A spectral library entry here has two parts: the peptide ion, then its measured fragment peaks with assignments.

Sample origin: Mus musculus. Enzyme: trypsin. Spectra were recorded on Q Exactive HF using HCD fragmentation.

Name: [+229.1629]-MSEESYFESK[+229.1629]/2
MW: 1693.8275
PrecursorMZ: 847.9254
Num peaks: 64
120.0812 6 imm F
134.9934 7
136.0757 2 imm Y
171.0766 1
173.1499 6
175.1191 2
175.1565 2
176.1597 2
186.1531 7
188.1599 12
210.0254 3
213.8124 21
213.8189 6
217.0821 3 int(SE)
225.6511 2
229.1673 1
230.1705 100 whole tag
230.1766 7
248.1809 30
248.1876 5
301.4254 10
303.1860 1
305.1820 2
333.2151 15 a1
346.1241 2 int(SEE)
350.1946 3
361.2108 15 b1
364.0852 1
376.2757 15 y1
398.1613 1
415.1461 1
417.3571 1
420.2478 5 a2
448.2433 9 b2
463.3079 22 y2
549.2914 11 a3
557.2891 2
560.2784 1
577.2849 16 b3
584.3063 1
592.3524 6 y3
678.3337 6 a4
706.3286 20 b4
724.9162 2
727.1898 2
739.4190 8 y4
765.3647 2 a5
775.3502 3 b5-H2O
793.3603 16 b5
902.4830 2 y5
928.4301 7 a6
938.4135 2 b6-H2O
956.4211 10 b6
989.5153 2 y6
1027.2183 2
1076.4934 2
1103.4894 5 b7
1232.5347 6 b8
1334.6310 2 y9
1339.7404 1
1364.0890 2
1536.7098 2
1537.7036 3
1593.5031 1
Chance of being right: 0.99